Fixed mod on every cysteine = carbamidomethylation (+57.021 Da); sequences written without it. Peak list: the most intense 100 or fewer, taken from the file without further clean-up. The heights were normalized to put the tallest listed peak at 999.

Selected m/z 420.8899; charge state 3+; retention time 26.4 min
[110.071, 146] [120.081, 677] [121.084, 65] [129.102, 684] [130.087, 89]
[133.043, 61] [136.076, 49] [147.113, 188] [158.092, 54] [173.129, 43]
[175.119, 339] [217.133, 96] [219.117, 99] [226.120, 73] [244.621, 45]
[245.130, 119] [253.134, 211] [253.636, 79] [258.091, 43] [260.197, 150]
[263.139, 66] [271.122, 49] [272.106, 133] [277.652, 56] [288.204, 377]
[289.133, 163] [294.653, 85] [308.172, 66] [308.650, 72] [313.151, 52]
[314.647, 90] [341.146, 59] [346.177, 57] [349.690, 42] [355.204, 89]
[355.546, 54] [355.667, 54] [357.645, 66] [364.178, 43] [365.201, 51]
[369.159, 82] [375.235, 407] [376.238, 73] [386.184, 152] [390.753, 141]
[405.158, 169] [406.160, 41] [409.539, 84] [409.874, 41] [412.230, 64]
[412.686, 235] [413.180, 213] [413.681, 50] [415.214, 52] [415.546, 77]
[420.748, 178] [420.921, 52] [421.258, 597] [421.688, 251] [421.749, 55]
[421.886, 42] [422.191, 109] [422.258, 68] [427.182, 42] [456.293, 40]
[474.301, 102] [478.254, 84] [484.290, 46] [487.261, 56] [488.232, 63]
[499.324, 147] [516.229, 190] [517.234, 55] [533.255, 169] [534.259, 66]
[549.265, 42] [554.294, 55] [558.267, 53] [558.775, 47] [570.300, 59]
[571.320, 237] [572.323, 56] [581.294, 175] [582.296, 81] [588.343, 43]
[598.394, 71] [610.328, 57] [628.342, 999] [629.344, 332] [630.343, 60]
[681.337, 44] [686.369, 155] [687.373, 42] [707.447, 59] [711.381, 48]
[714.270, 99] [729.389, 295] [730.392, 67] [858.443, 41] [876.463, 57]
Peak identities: imm. F 120.081, imm. F M+1 121.084, imm. C(cam) 133.043, y1-NH3 158.092, y1 175.119, PF-CO internal 217.133, PF internal 245.130, CP internal 258.091, b2-H2O 271.122, b2-NH3 272.106, y2 288.204, b2 289.133, b5²⁺ 308.650, b3-NH3 369.159, y3 375.235, y3 M+1 376.238, b3 386.184, CPF internal 405.158, CPF internal M+1 406.160, parent-NH3³⁺ 415.214, parent-NH3³⁺ M+1 415.546, y4-H2O 456.293, y4 474.301, y9-NH3²⁺ 478.254, b4-NH3 516.229, b4-NH3 M+1 517.234, b4 533.255, b4 M+1 534.259, y10-NH3²⁺ 558.267, y5-NH3 571.320, y5-NH3 M+1 572.323, y5 588.343, y6-NH3 628.342, y6-NH3 M+1 629.344, y6-NH3 M+2 630.343, y7-NH3 711.381, y8-NH3 858.443
Best candidate: KCPFT(-h2o)GNVSIR
Confidence: 90%
Elemental formula: C55H89N17O15S | Monoisotopic mass: 1259.6445 Da | Error: +2.7 ppm | Order not shown by the fragments: K1-C2

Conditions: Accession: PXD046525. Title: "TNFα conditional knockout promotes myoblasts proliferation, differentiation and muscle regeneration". The origin of the sample is Mus musculus. The sample: material: primary myoblasts; genotype: floxed control (Tnf flox); time: 2 days differentiation; extract: nuclear protein fraction. The proteins were cleaved with trypsin. Fragmentation: HCD; instrument: Orbitrap Exploris 480.